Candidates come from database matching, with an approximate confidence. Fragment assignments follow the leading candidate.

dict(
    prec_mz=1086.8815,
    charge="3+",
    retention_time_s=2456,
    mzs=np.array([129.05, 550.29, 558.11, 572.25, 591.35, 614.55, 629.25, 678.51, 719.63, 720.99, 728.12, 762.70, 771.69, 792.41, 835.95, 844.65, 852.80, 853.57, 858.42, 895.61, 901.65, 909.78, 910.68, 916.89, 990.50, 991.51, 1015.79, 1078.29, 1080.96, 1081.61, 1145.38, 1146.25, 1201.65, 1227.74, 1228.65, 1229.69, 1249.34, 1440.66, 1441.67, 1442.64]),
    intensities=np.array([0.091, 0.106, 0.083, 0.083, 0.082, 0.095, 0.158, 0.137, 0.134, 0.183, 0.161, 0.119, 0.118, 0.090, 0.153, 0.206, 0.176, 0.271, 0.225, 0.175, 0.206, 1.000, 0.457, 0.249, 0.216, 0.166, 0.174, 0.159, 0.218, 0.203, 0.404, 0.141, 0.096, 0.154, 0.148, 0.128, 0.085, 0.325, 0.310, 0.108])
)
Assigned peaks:
b5+	550.29
b10++	558.11
y5+	572.25
b11++	614.55
y6+	629.25
b12++	678.51
y13++	720.99
b13++	728.12
b14++	771.69
b7+	792.41
b15++	852.80
y8+	858.42
b16++	909.78
b18++ or y18++	1015.79
y10-H2O+	1081.61
b11+	1227.74
y11+	1228.65
y11+ isotope	1229.69
y13+	1440.66
y13+ isotope	1441.67
Rank 1: LNGHQLENHALKVSYIPDEQITQGPENGR at M+1
Est. probability: 0.85
Modifications: none; Formula: C140H221N43O47; Monoisotopic mass: 3256.6225 Da; Source protein: Insulin-like growth factor 2 mRNA-binding protein 1 (Igf2bp1, O88477); Organism: Mus musculus; Stretches of unproven order: L1-Q5, L6-E7, N8-A10, P17-D18, E19-I21, T22-Q23, P25-R29

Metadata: Sample: Mus musculus. Recorded for this sample: strain: TX1072 female embryonic stem cell line or derived clone; material: embryonic stem cell nuclear extract; extract: anti-FLAG immunoprecipitation, on-bead digest. Protease for the digest: trypsin. The mass spectrometer used was Orbitrap Fusion, with HCD as the fragmentation method. Expect fragment mass errors of up to 0.5 m/z.